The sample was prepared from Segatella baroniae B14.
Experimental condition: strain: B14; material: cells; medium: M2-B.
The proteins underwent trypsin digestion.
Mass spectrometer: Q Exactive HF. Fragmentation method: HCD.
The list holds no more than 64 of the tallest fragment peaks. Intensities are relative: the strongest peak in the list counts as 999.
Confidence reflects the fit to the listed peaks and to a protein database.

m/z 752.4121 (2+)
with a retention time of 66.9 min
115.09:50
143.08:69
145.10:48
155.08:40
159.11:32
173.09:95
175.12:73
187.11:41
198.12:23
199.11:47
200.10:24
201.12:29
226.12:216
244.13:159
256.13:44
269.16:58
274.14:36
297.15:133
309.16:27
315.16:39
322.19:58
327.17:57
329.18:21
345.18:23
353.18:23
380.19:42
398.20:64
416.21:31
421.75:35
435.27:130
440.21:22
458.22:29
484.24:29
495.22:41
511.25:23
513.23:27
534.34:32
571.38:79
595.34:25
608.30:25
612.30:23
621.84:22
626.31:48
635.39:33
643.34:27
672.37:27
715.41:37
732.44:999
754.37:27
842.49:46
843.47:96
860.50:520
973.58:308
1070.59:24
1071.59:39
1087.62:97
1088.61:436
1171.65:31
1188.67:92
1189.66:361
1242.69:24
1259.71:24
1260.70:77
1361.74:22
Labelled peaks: 175.12 [y1 +R], 322.19 [y2 +F], 435.27 [y3 +L], 534.34 [y4 +V], 635.39 [y5 +T], 732.44 [y6 +P], 860.50 [y7 +Q], 973.58 [y8 +L], 1088.61 [y9 +N(+0.98)], 1189.66 [y10 +T], 595.34 [y10²⁺], 1260.70 [y11 +A], 1361.74 [y12 +T], 143.08 [b2 +AA], 244.13 [b3 +T], 315.16 [b4 +A], 416.21 [b5 +T], 715.41 [y6-NH3], 842.49 [y7-H2O], 843.47 [y7-NH3], 421.75 [y7-H2O²⁺], 1070.59 [y9-H2O], 1071.59 [y9-NH3], 1171.65 [y10-H2O], 1242.69 [y11-H2O], 621.84 [y11-H2O²⁺], 672.37 [y12-H2O²⁺], 226.12 [b3-H2O], 297.15 [b4-H2O], 398.20 [b5-H2O], 513.23 [b6-H2O], 626.31 [b7-H2O], 754.37 [b8-H2O], 115.09 [a2], 145.10 [internal AT-CO], 155.08 [internal AT-H2O], 173.09 [internal AT], 199.11 [internal PT], 201.12 [internal TV], 256.13 [internal TAT-H2O], 274.14 [internal TAT], 309.16 [internal QPT-H2O], 327.17 [internal QPT], 345.18 [internal ATAT], 458.22 [internal TN(+0.98)LQ]
Best candidate: AATATN(+0.98)LQPTVLFR
Assignment confidence: 99%
Elemental formula: C67H110N18O21; Theoretical neutral mass: 1502.8093 Da; Precursor error: +0.2 ppm; Cleavages seen: 12 of 13; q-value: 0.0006; Protein: Putative immunoreactive 43 kDa antigen PG32 (PBR_2501, D8DZE1); Observed mass: 1502.810 Da